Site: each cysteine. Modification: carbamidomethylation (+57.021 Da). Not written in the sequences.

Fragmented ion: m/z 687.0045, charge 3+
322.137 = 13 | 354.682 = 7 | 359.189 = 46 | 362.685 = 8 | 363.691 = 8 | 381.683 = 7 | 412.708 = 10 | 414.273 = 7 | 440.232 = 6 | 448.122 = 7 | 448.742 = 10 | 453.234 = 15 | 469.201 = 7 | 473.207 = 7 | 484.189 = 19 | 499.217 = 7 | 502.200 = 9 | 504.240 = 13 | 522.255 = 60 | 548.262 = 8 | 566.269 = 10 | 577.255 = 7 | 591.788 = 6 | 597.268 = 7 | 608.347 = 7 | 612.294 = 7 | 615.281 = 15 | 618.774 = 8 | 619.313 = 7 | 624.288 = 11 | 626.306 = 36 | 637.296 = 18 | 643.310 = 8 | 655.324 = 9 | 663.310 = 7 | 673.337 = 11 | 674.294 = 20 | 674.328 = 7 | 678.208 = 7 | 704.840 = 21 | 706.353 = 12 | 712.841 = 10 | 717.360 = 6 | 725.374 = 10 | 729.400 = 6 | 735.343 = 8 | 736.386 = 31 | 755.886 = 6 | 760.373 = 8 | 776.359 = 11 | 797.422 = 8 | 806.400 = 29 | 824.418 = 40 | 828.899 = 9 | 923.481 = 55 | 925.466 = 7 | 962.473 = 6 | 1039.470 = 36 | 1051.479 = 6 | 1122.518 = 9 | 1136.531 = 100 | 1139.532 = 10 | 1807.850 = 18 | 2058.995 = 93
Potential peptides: {"HICSKPTVPDGMTIYPDK": "high, 90%"}
Calculated monoisotopic mass: 2057.9914 Da; Precursor mass error: +0.1 ppm; Share of listed intensity explained: 59%; Bonds covered: 8 of 17; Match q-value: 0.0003; Measured neutral mass: 2057.992 Da; Order not shown by the fragments: H1-K5, P6-T7, D10-M12, P16-K18
Peak annotations: y3 359.189, y4 522.255, y6 736.386, y9 1039.470, y10 1136.531, y13^2+ 717.360, b5 626.306, b7 824.418, b7^2+ 412.708, b8 923.481, b13^2+ 712.841, y4-H2O 504.240, b7-H2O 806.400, b8-H2O^2+ 453.234, b14-H2O^2+ 760.373, p 2058.995, int. PDGMT 502.200, int. PDGMTI 615.281

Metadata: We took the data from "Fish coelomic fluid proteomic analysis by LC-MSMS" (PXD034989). Proteolytic enzyme: trypsin. Instrument for these spectra: timsTOF Pro.